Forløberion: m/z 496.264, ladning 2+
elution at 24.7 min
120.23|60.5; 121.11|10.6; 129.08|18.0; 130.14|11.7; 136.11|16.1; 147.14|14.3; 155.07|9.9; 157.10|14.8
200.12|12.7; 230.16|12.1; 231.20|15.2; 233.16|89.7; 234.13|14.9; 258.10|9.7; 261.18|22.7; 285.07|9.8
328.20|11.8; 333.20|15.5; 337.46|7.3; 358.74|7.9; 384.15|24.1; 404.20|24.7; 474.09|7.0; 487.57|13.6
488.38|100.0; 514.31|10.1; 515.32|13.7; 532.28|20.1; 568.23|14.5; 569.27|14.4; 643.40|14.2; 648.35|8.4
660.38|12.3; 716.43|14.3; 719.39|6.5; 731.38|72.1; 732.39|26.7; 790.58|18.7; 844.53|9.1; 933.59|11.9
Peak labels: 129.08 = y1-H2O, 147.14 = y1, 233.16 = a2, 261.18 = b2, 333.20 = y3, 358.74 = b7++, 404.20 = y4, 487.57 = precursor-H2O++, 514.31 = y5-H2O, 532.28 = y5, 660.38 = y6, 716.43 = b7, 731.38 = y7, 732.39 = y7 isotope, 844.53 = y8
Candidate: FLAQQAGEK (firm, 99%)
Modified residues: none | Calculated monoisotopic mass: 990.5134 Da | Matched intensity: 45% | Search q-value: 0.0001 | Protein's organism: Mycolicibacterium smegmatis | Neutral mass: 990.513 Da | Order taken from the database: none

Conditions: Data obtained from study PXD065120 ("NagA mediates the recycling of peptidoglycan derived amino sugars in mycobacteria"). The sample under study is from Mycolicibacterium smegmatis. The sample: material: whole cells; medium: Middlebrook 7H9; time: mid-exponential phase (OD600 0.8); genotype: wild type. Cleaved with trypsin. MS used: Orbitrap Fusion. Fragment masses are of low resolution, good to about 0.5 m/z.